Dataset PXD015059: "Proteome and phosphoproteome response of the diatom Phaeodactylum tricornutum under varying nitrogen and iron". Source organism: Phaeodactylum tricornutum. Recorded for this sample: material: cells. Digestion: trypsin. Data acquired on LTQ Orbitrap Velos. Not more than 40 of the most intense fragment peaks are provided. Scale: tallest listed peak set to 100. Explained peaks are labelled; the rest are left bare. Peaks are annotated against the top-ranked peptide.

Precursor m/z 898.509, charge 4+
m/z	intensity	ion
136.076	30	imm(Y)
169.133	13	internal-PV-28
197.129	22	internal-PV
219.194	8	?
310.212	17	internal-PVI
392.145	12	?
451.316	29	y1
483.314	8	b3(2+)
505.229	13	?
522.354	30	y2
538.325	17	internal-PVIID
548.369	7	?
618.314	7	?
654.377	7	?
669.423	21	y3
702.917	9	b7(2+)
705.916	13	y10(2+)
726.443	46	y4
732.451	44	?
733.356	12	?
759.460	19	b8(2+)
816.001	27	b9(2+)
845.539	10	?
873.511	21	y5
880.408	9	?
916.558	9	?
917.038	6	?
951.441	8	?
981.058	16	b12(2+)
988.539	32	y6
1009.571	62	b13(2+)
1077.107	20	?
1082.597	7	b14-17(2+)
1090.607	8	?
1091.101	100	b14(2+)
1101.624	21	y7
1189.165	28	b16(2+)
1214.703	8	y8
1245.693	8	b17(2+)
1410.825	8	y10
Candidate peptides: {"[iTRAQ8plex]-DLK[iTRAQ8plex]PENVLISNEGYPVIIDFGFAK[iTRAQ8plex]": "secure"}
Modifications: an iTRAQ 8-plex tag on the N-terminus, an iTRAQ 8-plex tag on K3 and an iTRAQ 8-plex tag on K24; Calculated mass: 3590.0164 Da; Bonds covered: 15 of 23; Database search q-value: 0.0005; Taxon: Phaeodactylum tricornutum; Measured neutral mass: 3590.007 Da